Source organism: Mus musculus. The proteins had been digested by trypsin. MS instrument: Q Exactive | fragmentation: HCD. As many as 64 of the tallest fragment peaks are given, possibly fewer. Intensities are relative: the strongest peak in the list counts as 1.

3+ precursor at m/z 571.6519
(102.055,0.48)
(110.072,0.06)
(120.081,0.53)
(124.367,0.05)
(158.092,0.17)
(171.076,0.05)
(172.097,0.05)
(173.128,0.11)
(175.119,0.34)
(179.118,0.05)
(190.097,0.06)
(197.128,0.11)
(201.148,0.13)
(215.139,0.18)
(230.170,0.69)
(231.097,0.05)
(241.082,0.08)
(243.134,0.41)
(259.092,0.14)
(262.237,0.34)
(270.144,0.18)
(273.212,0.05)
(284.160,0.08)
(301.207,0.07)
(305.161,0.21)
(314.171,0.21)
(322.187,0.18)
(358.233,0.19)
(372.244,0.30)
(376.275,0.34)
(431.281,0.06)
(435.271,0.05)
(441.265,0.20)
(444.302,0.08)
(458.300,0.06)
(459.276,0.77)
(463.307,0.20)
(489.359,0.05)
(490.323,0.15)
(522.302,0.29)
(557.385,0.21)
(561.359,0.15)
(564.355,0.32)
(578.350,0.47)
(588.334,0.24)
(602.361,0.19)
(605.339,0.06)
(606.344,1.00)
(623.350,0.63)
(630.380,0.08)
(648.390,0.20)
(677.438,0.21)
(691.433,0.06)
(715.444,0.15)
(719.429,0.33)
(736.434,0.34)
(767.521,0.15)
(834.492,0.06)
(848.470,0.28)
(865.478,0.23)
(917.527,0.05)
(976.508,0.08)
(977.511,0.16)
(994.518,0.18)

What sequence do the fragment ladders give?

The 3+ precursor ion, m/z 571.6519, has neutral mass 1711.934 Da.

Reading from the C-terminal end, the y series starts at water plus a proton (19.018):
y1 175.119: +156.101 = R
y2 322.187: +147.068 = F
y3 435.271: +113.084 = L/I
y4 522.302: +87.031 = S
y5 623.350: +101.048 = T
y6 736.434: +113.084 = L/I
y7 865.478: +129.044 = E
y8 994.518: +129.040 = E
Difference between MH+ and the last y ion: 718.42 = unidentified residues

The b series is read from the N-terminus and starts from a proton (1.007):
b1 301.207: +300.200 = A with the terminal +229.16
b2 372.244: +71.037 = A
b3 459.276: +87.032 = S
b4 606.344: +147.068 = F
b5 719.429: +113.085 = L/I
b6 848.470: +129.041 = E
b7 977.511: +129.041 = E

The spectrum is assigned to [+229.1629]-AASFIEELTSIFR, calculated mass 1711.935 Da. Telling L from I takes more than these masses.

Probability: 0.99
Assigned peaks: y1 175.119; y2 322.187; y3 435.271; y4 522.302; y5 623.350; y6 736.434; y7 865.478; y8 994.518; b1 301.207; b2 372.244; b3 459.276; b4 606.344; b5 719.429; b6 848.470; b7 977.511; y1-17 158.092; y2-17 305.161; y5-18 605.339; y8-18 976.508; b3-18 441.265; b4-18 588.334; a1 273.212; a3 431.281; a4 578.350; a5 691.433; LT-18 internal 197.128; LT internal 215.139; EE-28 internal 231.097; EE-18 internal 241.082; IE internal 243.134; EE internal 259.092; imm(E) 102.055; imm(F) 120.081; cleaved tag 230.170